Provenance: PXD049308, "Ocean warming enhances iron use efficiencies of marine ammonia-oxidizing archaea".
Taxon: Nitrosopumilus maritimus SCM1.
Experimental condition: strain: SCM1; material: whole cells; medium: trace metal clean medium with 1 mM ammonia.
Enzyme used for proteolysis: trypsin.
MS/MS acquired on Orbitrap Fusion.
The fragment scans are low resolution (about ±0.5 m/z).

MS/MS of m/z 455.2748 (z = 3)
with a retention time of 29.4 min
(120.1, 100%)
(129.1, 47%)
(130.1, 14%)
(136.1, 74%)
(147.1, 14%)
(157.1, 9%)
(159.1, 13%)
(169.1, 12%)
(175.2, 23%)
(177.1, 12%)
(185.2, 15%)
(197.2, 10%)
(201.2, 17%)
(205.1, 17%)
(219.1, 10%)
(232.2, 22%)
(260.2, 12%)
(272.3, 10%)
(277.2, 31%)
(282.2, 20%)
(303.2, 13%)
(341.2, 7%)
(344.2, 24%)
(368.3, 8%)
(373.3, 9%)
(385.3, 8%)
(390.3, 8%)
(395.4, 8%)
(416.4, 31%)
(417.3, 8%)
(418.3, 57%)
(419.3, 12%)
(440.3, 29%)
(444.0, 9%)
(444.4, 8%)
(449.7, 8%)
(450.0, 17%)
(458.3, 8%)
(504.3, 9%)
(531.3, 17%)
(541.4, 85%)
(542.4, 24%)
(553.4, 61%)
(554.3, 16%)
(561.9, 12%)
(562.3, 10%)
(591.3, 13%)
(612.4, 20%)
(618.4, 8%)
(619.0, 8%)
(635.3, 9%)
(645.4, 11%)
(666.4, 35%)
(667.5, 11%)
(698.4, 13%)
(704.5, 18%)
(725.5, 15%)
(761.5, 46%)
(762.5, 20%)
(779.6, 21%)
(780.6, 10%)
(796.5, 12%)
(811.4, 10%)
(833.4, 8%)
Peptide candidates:
1) KIDDILIHLQR, 99%
Formula: C61H106N18O17
Intensity explained: 27%
Backbone bonds with an ion: 9 of 10
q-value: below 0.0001
Order not fixed by the main ion series: D4-I5
Labelled peaks:
(120.1, 100%) n/a
(129.1, 47%) n/a
(130.1, 14%) n/a
(136.1, 74%) n/a
(147.1, 14%) n/a
(157.1, 9%) y1-18
(159.1, 13%) n/a
(169.1, 12%) n/a
(175.2, 23%) y1
(177.1, 12%) n/a
(185.2, 15%) n/a
(197.2, 10%) n/a
(201.2, 17%) n/a
(205.1, 17%) n/a
(219.1, 10%) n/a
(232.2, 22%) n/a
(260.2, 12%) n/a
(272.3, 10%) n/a
(277.2, 31%) y4^2
(282.2, 20%) n/a
(303.2, 13%) y2
(341.2, 7%) n/a
(344.2, 24%) n/a
(368.3, 8%) n/a
(373.3, 9%) n/a
(385.3, 8%) n/a
(390.3, 8%) y6^2
(395.4, 8%) n/a
(416.4, 31%) y3
(417.3, 8%) y3 M+1
(418.3, 57%) n/a
(419.3, 12%) n/a
(440.3, 29%) n/a
(444.0, 9%) n/a
(444.4, 8%) a4
(449.7, 8%) n/a
(450.0, 17%) n/a
(458.3, 8%) n/a
(504.3, 9%) y8^2
(531.3, 17%) b9^2
(541.4, 85%) n/a
(542.4, 24%) n/a
(553.4, 61%) y4
(554.3, 16%) y4 M+1
(561.9, 12%) y9^2
(562.3, 10%) n/a
(591.3, 13%) n/a
(612.4, 20%) n/a
(618.4, 8%) y10^2
(619.0, 8%) n/a
(635.3, 9%) n/a
(645.4, 11%) n/a
(666.4, 35%) y5
(667.5, 11%) y5 M+1
(698.4, 13%) b6
(704.5, 18%) n/a
(725.5, 15%) n/a
(761.5, 46%) n/a
(762.5, 20%) n/a
(779.6, 21%) y6
(780.6, 10%) y6 M+1
(796.5, 12%) n/a
(811.4, 10%) n/a
(833.4, 8%) n/a